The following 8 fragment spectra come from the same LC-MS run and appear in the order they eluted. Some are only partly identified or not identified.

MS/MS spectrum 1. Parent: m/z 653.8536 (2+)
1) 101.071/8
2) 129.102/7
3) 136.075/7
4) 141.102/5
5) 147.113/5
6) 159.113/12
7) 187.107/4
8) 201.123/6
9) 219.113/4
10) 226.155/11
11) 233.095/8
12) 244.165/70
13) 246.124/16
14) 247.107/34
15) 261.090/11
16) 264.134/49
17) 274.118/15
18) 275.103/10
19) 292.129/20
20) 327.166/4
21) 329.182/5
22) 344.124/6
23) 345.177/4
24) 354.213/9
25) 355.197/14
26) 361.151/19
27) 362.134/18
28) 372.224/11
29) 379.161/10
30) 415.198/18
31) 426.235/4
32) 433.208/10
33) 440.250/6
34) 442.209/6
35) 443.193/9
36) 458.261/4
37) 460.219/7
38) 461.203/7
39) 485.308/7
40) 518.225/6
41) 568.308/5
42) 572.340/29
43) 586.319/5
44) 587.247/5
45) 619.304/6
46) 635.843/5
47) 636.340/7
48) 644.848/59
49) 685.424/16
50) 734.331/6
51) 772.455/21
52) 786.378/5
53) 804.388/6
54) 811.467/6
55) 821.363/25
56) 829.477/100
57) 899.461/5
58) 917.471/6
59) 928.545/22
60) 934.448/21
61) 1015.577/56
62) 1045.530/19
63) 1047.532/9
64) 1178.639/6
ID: QYSVGSISLQPK
Certainty: 99%
Other contenders: none in contention
Mods: none
Organism: Prevotella intermedia
Cleavage: one end was not made by the enzyme
Stretches of unproven order: none
Marked peaks: 829.477 is y8, 244.165 is y2, 644.848 is parent-H2O 2+, 1015.577 is y10, 264.134 is a2, 572.340 is y5, 928.545 is y9, 772.455 is y7, 292.129 is b2, 361.151 is b3-H2O, 1045.530 is b10-H2O, 362.134 is b3-NH3, 685.424 is y6, 274.118 is b2-H2O, 355.197 is y3-NH3, 159.113 is internal SV-CO, 226.155 is y2-H2O, 372.224 is y3, 379.161 is b3, 275.103 is b2-NH3, 354.213 is y3-H2O, 101.071 is a1, 136.075 is imm(Y), 485.308 is y4, 460.219 is b4-H2O, 129.102 is y1-H2O, 461.203 is b4-NH3, 804.388 is b8-H2O, 518.225 is b5-NH3, 1178.639 is y11, 201.123 is internal SI, 811.467 is y8-H2O, 917.471 is b9-H2O, 147.113 is y1, 329.182 is internal SLQ, 345.177 is internal GSIS, 426.235 is internal SLQP, 187.107 is internal SV

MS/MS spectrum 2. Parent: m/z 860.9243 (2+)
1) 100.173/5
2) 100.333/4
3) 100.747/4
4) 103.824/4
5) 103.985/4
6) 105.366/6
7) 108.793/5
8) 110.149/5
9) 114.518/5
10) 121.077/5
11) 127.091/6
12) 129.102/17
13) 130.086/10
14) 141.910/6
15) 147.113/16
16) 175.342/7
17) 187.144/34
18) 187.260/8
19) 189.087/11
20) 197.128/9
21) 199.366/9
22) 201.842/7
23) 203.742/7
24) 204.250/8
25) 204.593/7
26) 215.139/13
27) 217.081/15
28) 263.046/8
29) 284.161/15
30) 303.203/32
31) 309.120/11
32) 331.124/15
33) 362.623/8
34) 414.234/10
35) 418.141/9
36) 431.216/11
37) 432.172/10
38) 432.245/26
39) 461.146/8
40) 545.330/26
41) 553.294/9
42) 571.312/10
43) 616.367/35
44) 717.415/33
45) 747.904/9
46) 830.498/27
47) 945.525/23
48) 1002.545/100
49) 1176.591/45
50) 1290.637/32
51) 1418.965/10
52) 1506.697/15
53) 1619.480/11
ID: ITSENC(pam)GDLTAIEGVK
Certainty: 90%
Other contenders: none in contention
Mods: propionamide on C6
Stretches of unproven order: I1-T2, S3-E4, G14-V15
Marked peaks: 1002.545 is y10, 1176.591 is y11, 616.367 is y6, 187.144 is a2, 717.415 is y7, 303.203 is y3, 1290.637 is y12, 830.498 is y8, 432.245 is y4, 545.330 is y5, 945.525 is y9, 129.102 is y1-H2O, 147.113 is y1, 331.124 is internal SEN, 284.161 is b3-H2O, 217.081 is internal SE, 215.139 is b2, 189.087 is internal TS, 431.216 is b4, 414.234 is y4-H2O, 432.172 is internal TSEN, 130.086 is y1-NH3, 197.128 is b2-H2O, 418.141 is internal ENC(pam), 461.146 is internal NC(pam)GD

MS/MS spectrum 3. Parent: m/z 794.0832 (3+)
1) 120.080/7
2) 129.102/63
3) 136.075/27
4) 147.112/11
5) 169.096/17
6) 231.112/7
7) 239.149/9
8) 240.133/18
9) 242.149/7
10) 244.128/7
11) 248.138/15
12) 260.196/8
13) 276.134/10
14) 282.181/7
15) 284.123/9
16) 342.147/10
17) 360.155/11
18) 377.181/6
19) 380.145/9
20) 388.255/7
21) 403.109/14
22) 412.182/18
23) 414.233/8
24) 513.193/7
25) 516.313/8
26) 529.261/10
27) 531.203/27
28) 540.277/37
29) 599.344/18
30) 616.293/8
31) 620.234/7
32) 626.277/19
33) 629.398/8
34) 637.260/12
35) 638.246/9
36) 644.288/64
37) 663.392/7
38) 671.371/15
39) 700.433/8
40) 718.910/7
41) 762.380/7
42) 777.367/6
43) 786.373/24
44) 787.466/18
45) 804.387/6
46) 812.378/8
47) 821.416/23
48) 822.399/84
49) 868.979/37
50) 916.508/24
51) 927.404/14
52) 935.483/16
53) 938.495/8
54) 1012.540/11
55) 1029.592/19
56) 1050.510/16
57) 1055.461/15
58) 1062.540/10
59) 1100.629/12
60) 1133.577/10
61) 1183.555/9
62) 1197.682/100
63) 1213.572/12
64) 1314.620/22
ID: DN(deam)GDKIPADQKPAIESALQQLK
Certainty: 95%
Other contenders: none in contention
Mods: deamidation on N2
Organism: Prevotella intermedia
Stretches of unproven order: D1-D4, P7-A8
Marked peaks: 1197.682 is y11, 644.288 is b6, 129.102 is y1-H2O, 868.979 is y16 2+, 540.277 is internal PADQK, 531.203 is b5, 916.508 is y8, 626.277 is b6-H2O, 1029.592 is y9, 787.466 is y7, 599.344 is y11 2+, 412.182 is internal PADQ, 169.096 is internal PA, 1055.461 is b10, 403.109 is b4, 927.404 is b9, 1100.629 is y10, 147.112 is y1, 284.123 is internal PAD, 1183.555 is b11, 812.378 is b8, 616.293 is a6, 700.433 is y6, 516.313 is y4, 414.233 is internal GDKI, 260.196 is y2, 629.398 is y5, 513.193 is b5-H2O, 244.128 is internal DK, 282.181 is internal IPA, 242.149 is internal LQ, 663.392 is y12 2+, 388.255 is y3, 718.910 is y13-NH3 2+

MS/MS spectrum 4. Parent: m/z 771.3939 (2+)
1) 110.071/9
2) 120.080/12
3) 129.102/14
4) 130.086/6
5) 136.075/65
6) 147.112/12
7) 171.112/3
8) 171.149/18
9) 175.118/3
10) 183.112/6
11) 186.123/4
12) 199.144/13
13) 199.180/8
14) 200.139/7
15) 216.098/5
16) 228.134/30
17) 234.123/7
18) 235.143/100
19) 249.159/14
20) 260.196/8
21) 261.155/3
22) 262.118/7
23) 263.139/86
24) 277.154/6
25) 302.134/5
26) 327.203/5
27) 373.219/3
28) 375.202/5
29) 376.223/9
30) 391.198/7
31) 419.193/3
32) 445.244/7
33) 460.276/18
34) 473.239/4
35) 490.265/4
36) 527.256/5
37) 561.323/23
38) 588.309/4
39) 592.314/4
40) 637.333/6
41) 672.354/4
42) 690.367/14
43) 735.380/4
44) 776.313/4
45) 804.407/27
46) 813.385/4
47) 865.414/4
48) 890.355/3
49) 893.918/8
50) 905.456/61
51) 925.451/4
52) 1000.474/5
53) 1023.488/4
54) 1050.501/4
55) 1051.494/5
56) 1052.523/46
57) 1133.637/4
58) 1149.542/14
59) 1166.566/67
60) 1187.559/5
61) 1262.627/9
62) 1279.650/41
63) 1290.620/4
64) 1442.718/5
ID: VYLNFTNETGE(me)IK
Certainty: 90%
Other contenders: none in contention
Mods: methylation on E11
Stretches of unproven order: G10-E11
Marked peaks: 235.143 is a2, 263.139 is b2, 1166.566 is y10, 136.075 is imm(Y), 905.456 is y8, 1052.523 is y9, 1279.650 is y11, 228.134 is internal LN, 804.407 is y7, 561.323 is y5, 460.276 is y4, 249.159 is internal YL-CO, 690.367 is y6, 129.102 is y1-H2O, 1149.542 is y10-NH3, 120.080 is imm(F), 147.112 is y1, 1262.627 is y11-NH3, 376.223 is b3, 260.196 is y2, 391.198 is internal YLN, 200.139 is internal LN-CO, 234.123 is internal NF-CO, 262.118 is internal NF, 277.154 is internal YL, 130.086 is y1-NH3, 637.333 is b5, 375.202 is internal LNF, 1442.718 is y12, 216.098 is internal TN, 302.134 is internal TGE(me), 490.265 is b4, 473.239 is b4-NH3, 672.354 is y6-H2O

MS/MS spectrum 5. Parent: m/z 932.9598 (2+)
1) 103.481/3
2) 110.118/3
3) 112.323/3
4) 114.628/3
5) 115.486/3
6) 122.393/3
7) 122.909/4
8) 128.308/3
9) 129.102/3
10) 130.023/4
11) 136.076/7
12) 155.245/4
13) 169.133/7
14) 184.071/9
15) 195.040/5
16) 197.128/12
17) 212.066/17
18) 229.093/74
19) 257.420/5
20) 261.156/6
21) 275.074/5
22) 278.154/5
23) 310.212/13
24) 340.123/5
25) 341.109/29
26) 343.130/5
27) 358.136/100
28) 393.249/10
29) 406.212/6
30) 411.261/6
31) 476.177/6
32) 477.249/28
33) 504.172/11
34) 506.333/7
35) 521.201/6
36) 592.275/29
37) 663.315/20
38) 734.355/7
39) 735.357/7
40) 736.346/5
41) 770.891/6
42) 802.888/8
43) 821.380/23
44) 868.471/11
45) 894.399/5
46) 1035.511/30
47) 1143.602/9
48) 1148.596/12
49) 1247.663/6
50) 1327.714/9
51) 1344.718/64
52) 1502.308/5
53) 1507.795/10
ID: NNEYPVITISAAN(deam)AQMK
Certainty: 99%
Other contenders: none in contention
Mods: deamidation on N13
Stretches of unproven order: T8-I9, M16-K17
Marked peaks: 358.136 is b3, 229.093 is b2, 1344.718 is y13, 1035.511 is y10, 341.109 is b3-NH3, 592.275 is y5, 477.249 is y4, 821.380 is y8, 663.315 is y6, 212.066 is b2-NH3, 310.212 is internal PVI, 197.128 is internal PV, 1148.596 is y11, 504.172 is b4-NH3, 1507.795 is y14, 734.355 is y7, 169.133 is internal PV-CO, 136.076 is imm(Y), 406.212 is y3, 1247.663 is y12, 411.261 is internal PVIT, 521.201 is b4, 340.123 is b3-H2O, 278.154 is y2, 129.102 is y1-H2O

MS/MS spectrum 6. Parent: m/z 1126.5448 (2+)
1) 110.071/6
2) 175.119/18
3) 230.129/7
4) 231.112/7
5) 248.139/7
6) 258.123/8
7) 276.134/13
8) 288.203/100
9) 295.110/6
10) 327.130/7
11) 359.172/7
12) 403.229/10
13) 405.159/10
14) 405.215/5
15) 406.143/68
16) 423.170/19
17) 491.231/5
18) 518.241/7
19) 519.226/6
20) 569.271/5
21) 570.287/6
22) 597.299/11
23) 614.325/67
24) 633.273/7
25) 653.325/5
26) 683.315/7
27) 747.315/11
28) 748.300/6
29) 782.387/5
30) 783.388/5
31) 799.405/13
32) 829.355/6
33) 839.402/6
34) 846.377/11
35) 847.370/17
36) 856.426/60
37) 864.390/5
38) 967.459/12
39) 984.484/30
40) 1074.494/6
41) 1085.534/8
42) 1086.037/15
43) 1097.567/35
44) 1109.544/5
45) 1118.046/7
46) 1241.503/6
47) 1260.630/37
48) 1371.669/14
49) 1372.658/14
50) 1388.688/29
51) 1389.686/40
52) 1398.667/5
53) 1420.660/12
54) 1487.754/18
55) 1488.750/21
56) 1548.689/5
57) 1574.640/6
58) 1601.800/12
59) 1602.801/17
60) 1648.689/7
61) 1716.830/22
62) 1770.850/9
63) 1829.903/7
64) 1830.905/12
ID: QFM(ox)LN(deam)NVQYLQGGQPNDLR
Certainty: 75%
Other contenders: QFM(ox)LNN(deam)VQYLQGGQPNDLR, 25%
Same sequence; the site is what is uncertain.
Marked peaks (top candidate): 288.203 is y2, 406.143 is b3-NH3, 614.325 is y5, 856.426 is y8, 1389.686 is b12-CH4SO, 1260.630 is y11, 1097.567 is y10, 984.484 is y9, 1388.688 is y12, 1716.830 is y15, 1488.750 is y13 isotope, 423.170 is b3, 1487.754 is y13, 175.119 is y1, 1602.801 is y14 isotope, 847.370 is b7-NH3, 1371.669 is y12-NH3, 799.405 is y7, 276.134 is b2, 1601.800 is y14, 967.459 is y9-NH3, 1830.905 is y16 isotope, 846.377 is b7-H2O, 597.299 is y5-NH3, 747.315 is b6-H2O, 405.159 is b3-H2O, 403.229 is y3, 258.123 is b2-H2O, 248.139 is a2, 359.172 is b3-CH4SO, 1829.903 is y16, 518.241 is b4-H2O, 327.130 is internal PND, 633.273 is b5-H2O, 519.226 is b4-NH3, 295.110 is internal FM(ox), 839.402 is y8-NH3, 748.300 is b6-NH3, 405.215 is internal QYL, 864.390 is b7

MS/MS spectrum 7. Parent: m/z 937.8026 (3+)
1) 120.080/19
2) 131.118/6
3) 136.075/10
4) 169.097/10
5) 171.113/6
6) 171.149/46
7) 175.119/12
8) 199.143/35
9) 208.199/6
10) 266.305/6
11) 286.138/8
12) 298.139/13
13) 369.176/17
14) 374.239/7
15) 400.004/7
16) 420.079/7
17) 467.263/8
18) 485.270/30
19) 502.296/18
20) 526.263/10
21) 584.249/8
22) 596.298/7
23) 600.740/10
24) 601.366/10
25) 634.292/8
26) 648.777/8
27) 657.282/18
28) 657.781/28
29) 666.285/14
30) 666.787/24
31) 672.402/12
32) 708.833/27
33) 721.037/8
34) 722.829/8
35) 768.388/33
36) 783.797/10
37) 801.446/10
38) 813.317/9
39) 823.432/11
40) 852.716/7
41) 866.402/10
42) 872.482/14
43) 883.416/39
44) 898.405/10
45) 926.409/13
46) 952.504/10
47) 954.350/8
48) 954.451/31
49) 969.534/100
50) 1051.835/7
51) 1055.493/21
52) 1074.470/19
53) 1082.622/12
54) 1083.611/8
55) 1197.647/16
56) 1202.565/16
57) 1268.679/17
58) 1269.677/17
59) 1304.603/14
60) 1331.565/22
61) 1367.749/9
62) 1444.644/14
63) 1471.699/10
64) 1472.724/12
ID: LQM(ox)N(deam)GHDIFGGSGIVADLPAEAVQNIK
Certainty: 85%
Other contenders: LQ(deam)M(ox)NGHDIFGGSGIVADLPAEAVQNIK, 10%
Same sequence; the site is what is uncertain.
Mods: oxidation on M3 and deamidation on N4
Stretches of unproven order: L1-D7, F9-G13, N25-K27
Marked peaks (top candidate): 969.534 is y9, 485.270 is y9 2+, 657.781 is b13-H2O 2+ isotope, 1331.565 is b13, 120.080 is imm(F), 502.296 is y4, 657.282 is b13-H2O 2+, 369.176 is internal PAEA, 1269.677 is y12 isotope, 1268.679 is y12, 1197.647 is y11, 1444.644 is b14, 872.482 is y8, 666.285 is b13 2+, 298.139 is internal PAE, 926.409 is b8, 672.402 is y6, 1082.622 is y10, 898.405 is a8, 952.504 is y9-NH3, 601.366 is y5, 169.097 is internal PA, 801.446 is y7, 1367.749 is y13, 813.317 is b7, 286.138 is internal VAD, 634.292 is b6-CH4SO, 722.829 is b14 2+, 374.239 is y3, 596.298 is internal PAEAVQ, 171.113 is internal GI

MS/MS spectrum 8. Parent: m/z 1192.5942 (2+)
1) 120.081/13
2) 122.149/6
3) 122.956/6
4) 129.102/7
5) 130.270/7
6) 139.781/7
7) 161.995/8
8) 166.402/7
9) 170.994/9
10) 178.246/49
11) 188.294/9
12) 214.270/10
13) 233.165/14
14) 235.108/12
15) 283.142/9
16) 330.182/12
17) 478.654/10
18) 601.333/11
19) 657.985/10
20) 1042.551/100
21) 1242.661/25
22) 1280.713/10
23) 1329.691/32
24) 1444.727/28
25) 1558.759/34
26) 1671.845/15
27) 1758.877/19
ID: FISFMSINDSSLPVAE(me)QELSR
Certainty: 20%
Other contenders: FISFMSINDSSLPVAEQE(me)LSR, 20%
Same sequence; the site is what is uncertain.
Marked peaks (top candidate): 1042.551 is y9, 1558.759 is y14, 1329.691 is y12, 1444.727 is y13, 1242.661 is y11, 1758.877 is y16, 1671.845 is y15, 233.165 is a2, 120.081 is imm(F), 235.108 is internal SF, 330.182 is b3-H2O

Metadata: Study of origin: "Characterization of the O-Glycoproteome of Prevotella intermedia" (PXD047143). Derived from Prevotella intermedia ATCC 25611 = DSM 20706. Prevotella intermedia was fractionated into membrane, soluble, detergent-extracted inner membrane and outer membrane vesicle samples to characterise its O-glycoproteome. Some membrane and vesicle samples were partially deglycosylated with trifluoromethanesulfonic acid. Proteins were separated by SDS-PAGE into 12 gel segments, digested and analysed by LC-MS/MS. Conditions of this sample: strain: ATCC 25611. The protease used was trypsin. Data acquired on Orbitrap Fusion Lumos.